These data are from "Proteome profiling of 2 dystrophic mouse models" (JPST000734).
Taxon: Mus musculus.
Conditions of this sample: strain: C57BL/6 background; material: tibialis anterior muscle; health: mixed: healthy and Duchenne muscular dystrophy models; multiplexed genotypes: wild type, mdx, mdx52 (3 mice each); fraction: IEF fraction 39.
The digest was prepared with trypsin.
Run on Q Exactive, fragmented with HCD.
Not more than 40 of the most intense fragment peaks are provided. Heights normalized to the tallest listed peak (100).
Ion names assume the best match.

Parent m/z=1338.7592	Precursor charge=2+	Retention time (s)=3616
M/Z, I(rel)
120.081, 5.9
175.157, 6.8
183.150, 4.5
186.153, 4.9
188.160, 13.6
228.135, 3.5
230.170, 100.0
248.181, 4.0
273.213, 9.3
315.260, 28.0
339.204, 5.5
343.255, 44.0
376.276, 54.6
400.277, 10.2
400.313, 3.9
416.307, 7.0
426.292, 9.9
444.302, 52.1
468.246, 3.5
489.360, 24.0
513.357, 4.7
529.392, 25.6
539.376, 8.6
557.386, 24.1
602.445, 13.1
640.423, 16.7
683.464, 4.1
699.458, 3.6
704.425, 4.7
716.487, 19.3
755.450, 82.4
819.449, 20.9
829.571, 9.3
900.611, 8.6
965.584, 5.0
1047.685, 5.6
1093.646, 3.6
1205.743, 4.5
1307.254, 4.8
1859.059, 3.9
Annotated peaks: 376.276 (y1), 489.360 (y2), 602.445 (y3), 716.487 (y4), 829.571 (y5), 900.611 (y6), 1047.685 (y7), 1205.743 (y9), 343.255 (b1), 444.302 (b2), 557.386 (b3), 704.425 (b4), 819.449 (b5), 699.458 (y4-NH3), 426.292 (b2-H2O), 539.376 (b3-H2O), 640.423 (b4-CH4SO), 755.450 (b5-CH4SO), 965.584 (b7-CH4SO), 1093.646 (b8-CH4SO), 315.260 (a1), 416.307 (a2), 529.392 (a3), 228.135 (int. LN), 339.204 (int. PLQ), 468.246 (int. PLQE), 120.081 (immonium F), 230.170 (intact tag)
Proposed sequence: [+229.1629]-LTIM[+15.9949]DPLQEANGTFALNLLK[+229.1629]
Confidence: 99%
Elemental formula: C115[13C]8H204N26[15N]2O35S | Intensity explained: 89% | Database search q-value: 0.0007 | Neutral mass: 2675.504 Da | Residues whose order the peaks leave open: P6-N11, G12-T13